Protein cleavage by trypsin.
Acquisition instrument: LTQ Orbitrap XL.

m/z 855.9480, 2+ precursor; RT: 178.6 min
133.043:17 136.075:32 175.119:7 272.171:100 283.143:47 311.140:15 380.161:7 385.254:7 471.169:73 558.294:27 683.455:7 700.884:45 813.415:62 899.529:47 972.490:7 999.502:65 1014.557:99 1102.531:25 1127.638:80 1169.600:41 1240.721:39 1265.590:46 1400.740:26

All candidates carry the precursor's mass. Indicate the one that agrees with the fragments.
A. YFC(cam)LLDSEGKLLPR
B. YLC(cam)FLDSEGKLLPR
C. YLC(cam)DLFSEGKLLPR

A fits best.

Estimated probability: 99%
Identified fragments: 133.043 [Imm-C(cam)]; 136.075 [Imm-Y]; 175.119 [y1]; 272.171 [y2]; 283.143 [a2]; 311.140 [b2]; 385.254 [y3]; 471.169 [b3]; 683.455 [y6]; 700.884 [y12^2]; 899.529 [y8]; 1014.557 [y9]; 1127.638 [y10]; 1240.721 [y11]